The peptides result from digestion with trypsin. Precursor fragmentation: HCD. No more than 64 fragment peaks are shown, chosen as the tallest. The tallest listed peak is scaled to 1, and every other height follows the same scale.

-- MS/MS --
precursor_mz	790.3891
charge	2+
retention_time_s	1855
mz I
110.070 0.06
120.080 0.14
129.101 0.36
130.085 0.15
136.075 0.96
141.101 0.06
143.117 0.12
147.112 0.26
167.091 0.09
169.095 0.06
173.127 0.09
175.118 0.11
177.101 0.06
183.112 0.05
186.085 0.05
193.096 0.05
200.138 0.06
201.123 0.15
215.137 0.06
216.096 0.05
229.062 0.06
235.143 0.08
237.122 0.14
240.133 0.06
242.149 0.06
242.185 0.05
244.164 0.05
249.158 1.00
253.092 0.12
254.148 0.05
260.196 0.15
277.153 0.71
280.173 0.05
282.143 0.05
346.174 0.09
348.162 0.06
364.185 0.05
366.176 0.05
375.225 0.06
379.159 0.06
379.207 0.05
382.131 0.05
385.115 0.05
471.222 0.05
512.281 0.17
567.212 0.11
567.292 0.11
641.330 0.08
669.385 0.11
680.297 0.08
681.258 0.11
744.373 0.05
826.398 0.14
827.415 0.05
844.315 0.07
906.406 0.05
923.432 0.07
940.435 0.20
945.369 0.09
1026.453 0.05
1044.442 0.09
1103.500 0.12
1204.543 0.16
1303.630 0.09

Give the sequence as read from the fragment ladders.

Neutral precursor mass: 1578.764 Da, from m/z 790.3891 at charge 2+.

The y-ion series, read from the C-terminus, with a start of 19.018 (water plus a proton):
y1 147.112: +128.094 = K
y2 260.196: +113.084 = L/I
y3 375.225: +115.029 = D
y4 512.281: +137.056 = H
y5 641.330: +129.049 = E
y7 826.398: +185.068 = a gap, perhaps A + N, or G + Q
y8 940.435: +114.037 = N
y9 1103.500: +163.065 = Y
y10 1204.543: +101.043 = T
y11 1303.630: +99.087 = V
Beyond the last y ion, up to the whole peptide (MH+): 276.14 = a gap, perhaps L/I + Y

The steps fix <276.14>VTYN<185.068>EHDLK, where a mass stands for residues that they leave open. L = Leu or Ile.

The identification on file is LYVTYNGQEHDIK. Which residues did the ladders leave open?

LY weighs 276.147, for the gap of 276.14.
GQ weighs 185.080, for the gap of 185.068.
Peptide mass: 1578.768 Da (calculated).

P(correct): 99%
Peak annotations: 110.070 -> Imm-H; 129.101 -> y1-H2O; 130.085 -> y1-NH3; 136.075 -> Imm-Y; 147.112 -> y1; 173.127 -> int VT-CO; 183.112 -> int VT-H2O; 186.085 -> int GQ; 201.123 -> int VT; 242.185 -> y2-H2O; 249.158 -> a2; 253.092 -> int HD; 260.196 -> y2; 277.153 -> b2; 346.174 -> int YVT-H2O; 364.185 -> int YVT; 366.176 -> int HDI; 375.225 -> y3; 379.159 -> int TYN; 382.131 -> int EHD; 512.281 -> y4; 641.330 -> y5; 826.398 -> y7; 923.432 -> y8-NH3; 940.435 -> y8; 1103.500 -> y9; 1204.543 -> y10; 1303.630 -> y11